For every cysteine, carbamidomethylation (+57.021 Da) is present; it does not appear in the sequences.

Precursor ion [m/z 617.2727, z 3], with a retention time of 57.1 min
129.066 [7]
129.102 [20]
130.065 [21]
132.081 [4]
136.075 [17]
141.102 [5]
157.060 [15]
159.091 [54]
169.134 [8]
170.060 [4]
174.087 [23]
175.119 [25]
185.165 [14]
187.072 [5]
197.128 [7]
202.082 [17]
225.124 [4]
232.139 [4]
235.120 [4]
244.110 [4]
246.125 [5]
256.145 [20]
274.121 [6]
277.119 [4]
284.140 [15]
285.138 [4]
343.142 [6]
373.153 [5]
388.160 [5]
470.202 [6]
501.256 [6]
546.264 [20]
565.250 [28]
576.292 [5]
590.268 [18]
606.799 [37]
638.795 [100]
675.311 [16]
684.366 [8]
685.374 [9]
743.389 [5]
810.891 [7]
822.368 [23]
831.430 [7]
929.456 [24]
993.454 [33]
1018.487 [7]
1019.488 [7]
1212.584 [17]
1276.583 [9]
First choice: NSWGEPWGEK[GG]GWM[Oxidation]R - very strong, 99%
Mods: a diglycine remnant of ubiquitin on K10 and oxidation on M13
Formula: C82H112N24O24S
Calculated mass: 1848.8002 Da
Error: -2.1 ppm
Matched intensity: 62%
Annotation:
159.091 → imm(W)
174.087 → a2
175.119 → y1
187.072 → int(GE)
202.082 → b2
256.145 → int(PW-CO)
284.140 → int(PW)
388.160 → b3
470.202 → int(WGEP)
501.256 → y4-CH4SO
565.250 → y4
590.268 → y8(2+)
606.799 → y9-CH4SO(2+)
638.795 → y9(2+)
743.389 → y5-CH4SO
929.456 → y7-CH4SO
993.454 → y7
1212.584 → y9-CH4SO
1276.583 → y9

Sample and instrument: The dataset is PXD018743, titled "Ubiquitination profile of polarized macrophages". This one is from Mus musculus. Conditions of this sample: material: macrophages; treatment: interleukin-4; extract: K-ε-GG ubiquitin remnant peptide enrichment. Peptides were generated by digestion with trypsin. Acquired on Q Exactive with HCD.